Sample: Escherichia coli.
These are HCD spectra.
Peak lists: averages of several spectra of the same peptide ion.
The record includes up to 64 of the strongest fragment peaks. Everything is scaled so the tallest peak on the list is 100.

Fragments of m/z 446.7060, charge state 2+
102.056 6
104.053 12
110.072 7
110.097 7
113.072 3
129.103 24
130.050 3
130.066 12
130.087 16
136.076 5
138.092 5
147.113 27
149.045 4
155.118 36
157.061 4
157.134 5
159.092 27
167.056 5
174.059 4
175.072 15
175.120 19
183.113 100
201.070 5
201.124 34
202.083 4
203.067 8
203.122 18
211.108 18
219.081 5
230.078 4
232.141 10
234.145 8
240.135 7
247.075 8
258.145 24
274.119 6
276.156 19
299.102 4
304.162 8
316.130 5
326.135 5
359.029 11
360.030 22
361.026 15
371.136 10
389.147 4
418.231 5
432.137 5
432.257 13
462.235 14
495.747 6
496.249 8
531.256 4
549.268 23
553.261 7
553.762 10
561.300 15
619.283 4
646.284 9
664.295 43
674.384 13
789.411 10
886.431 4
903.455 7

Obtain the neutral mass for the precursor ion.
The calculation (m/z − 1.00728) × 2 returns 891.397 Da.

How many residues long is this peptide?
Its length is 7 residues.

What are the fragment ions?
ion	m/z
y5	664.295
a2	201.124
imm. W	159.092
y1	147.113
y1-H2O	129.103
y2-H2O	258.145
y4	549.268
y2	276.156
b2-H2O	211.108
y1-NH3	130.087
y3	462.235
int(DSW-H2O)	371.136
y5-H2O	646.284
a1	102.056
b3-H2O	326.135
int(DSW)	389.147
y4-H2O	531.256

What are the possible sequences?
EVDSWEK
Confidence: firm, 99%
Close rivals: nothing close